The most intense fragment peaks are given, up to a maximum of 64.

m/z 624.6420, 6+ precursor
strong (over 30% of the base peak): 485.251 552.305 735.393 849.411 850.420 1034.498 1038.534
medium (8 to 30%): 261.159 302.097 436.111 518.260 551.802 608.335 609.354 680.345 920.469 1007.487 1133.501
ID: FIENEEGKWLYLGEDGAAVTGSQTINGQHLYFR (prob. 0.60)
Neutral mass: 3741.808 Da
What each peak is: 261.159 b2, 302.097 int(GED), 485.251 y3, 680.345 y11-17^2+, 735.393 y5, 920.469 y7

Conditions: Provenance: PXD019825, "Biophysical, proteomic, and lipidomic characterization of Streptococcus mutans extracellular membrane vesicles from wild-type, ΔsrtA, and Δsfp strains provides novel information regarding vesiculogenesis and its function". The sample material stems from Streptococcus mutans serotype C. Recorded for this sample: material: cytoplasmic membrane; medium: Terleckyj defined medium; genotype: srtA deletion. The protein sample was treated with trypsin for digestion. The instrument in this experiment was Q Exactive HF.